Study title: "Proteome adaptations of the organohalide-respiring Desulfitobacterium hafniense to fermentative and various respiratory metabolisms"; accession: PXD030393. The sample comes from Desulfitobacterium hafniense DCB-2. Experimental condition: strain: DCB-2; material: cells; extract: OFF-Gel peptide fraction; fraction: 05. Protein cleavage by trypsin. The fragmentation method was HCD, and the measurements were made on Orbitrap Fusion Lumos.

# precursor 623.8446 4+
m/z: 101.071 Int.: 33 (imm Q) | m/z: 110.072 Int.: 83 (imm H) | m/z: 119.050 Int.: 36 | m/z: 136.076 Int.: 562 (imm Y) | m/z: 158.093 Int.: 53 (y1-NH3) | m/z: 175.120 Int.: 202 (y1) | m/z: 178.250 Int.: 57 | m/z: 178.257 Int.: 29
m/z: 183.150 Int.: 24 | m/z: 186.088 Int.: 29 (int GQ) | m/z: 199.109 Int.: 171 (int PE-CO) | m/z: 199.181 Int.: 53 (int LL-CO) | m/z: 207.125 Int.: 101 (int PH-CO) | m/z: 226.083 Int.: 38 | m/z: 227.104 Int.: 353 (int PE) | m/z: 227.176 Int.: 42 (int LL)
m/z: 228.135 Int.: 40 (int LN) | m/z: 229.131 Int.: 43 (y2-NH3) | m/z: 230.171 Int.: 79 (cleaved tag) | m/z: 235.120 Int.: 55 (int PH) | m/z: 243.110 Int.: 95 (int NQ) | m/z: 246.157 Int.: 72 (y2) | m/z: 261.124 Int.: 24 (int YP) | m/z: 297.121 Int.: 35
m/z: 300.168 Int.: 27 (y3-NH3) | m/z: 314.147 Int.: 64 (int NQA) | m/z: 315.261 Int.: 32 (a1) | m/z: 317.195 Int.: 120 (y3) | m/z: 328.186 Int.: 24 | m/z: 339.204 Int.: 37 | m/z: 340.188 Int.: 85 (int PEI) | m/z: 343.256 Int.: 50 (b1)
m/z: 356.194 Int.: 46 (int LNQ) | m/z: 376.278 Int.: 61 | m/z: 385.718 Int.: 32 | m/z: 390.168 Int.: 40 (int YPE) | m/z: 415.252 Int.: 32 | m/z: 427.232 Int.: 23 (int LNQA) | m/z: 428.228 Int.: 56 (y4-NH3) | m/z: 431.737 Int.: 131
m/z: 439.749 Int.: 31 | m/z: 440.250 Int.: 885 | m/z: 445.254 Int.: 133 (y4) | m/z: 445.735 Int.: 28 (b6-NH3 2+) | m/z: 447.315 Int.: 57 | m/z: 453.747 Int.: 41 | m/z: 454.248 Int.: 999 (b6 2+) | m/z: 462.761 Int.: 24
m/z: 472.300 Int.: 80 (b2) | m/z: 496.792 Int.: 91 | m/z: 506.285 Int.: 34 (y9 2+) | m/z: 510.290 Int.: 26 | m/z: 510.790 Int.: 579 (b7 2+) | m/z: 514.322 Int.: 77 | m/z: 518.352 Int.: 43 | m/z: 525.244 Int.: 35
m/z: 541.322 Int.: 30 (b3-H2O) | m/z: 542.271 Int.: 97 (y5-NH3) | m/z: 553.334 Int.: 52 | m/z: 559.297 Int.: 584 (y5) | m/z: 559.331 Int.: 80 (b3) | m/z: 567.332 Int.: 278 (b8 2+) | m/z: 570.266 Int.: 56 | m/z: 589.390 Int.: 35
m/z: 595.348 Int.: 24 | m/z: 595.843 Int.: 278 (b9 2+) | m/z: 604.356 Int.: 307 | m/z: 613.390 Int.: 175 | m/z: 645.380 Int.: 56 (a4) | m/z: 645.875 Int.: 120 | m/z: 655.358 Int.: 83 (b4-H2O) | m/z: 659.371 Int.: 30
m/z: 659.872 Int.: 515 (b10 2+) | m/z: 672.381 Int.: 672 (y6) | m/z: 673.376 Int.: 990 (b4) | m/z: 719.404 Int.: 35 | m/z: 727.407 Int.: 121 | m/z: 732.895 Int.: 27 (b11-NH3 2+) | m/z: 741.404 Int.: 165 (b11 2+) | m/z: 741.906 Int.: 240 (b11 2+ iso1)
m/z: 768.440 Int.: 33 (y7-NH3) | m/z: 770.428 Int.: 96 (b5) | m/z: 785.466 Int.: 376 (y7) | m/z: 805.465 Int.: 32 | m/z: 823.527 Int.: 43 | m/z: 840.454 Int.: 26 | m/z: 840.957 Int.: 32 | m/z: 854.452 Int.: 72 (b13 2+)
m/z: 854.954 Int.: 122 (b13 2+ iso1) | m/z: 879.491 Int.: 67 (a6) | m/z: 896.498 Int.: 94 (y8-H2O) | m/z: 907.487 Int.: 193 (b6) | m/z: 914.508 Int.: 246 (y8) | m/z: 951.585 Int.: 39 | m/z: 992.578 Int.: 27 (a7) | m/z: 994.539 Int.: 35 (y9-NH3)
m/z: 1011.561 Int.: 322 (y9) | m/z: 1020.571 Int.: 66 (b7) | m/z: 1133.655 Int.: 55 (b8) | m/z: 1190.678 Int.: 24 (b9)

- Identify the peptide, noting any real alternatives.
  [+229.1629]-IESNPHLLGQYPEILNQAAR (very high)

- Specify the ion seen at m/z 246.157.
  The peak at m/z 246.157 belongs to y2, i.e. the last 2 residues (AR), charge 1+.

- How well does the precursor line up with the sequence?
  Calculated m/z 623.8419 implies an error of +4.3 ppm.